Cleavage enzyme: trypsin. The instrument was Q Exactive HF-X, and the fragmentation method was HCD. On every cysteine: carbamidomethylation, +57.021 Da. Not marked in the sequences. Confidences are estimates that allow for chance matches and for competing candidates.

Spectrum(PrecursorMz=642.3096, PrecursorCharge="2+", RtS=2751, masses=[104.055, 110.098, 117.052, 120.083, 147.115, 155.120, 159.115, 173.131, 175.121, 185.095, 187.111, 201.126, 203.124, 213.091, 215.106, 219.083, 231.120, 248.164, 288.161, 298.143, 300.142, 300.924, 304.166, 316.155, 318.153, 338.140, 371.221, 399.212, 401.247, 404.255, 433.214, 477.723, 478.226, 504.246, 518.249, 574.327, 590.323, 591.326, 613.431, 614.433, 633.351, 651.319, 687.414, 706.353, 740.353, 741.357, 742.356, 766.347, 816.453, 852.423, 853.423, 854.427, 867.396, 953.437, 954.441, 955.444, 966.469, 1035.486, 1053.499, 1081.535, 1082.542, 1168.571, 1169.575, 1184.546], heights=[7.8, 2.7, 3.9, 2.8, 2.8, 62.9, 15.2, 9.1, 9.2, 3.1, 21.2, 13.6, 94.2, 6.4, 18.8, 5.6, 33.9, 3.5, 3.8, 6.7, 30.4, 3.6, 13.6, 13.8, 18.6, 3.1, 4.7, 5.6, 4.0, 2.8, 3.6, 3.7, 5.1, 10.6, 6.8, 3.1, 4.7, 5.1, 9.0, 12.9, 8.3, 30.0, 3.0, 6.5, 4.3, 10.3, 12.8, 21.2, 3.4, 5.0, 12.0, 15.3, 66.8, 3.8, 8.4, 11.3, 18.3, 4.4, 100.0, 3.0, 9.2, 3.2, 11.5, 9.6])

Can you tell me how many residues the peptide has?
Length: 11 residues.

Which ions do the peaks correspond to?
175.121 = y(1), 304.166 = y(2), 433.214 = y(3), 504.246 = y(4), 651.319 = y(5), 766.347 = y(6), 867.396 = y(7), 966.469 = y(8), 1053.499 = y(9), 1184.546 = y(10), 231.120 = b(2), 318.153 = b(3), 1035.486 = y(9)-18, 518.249 = y(9)-18(2+), 300.142 = b(3)-18, 399.212 = b(4)-18, 203.124 = a(2), 159.115 = int SV-28, 187.111 = int SV, 219.083 = int MS, 288.161 = int SVT, 104.055 = imm(M), 120.083 = imm(F)

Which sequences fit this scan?
VMSVTDFAEER
Confidence: 0.99
Probable second peptide in the scan: ISDIFDGEGVTK (2+, m/z 640.83): 147.115 = y(1), 201.126 = b(2), 248.164 = y(2), 316.155 = b(3), 404.255 = y(4), 590.323 = y(6), 852.423 = y(8)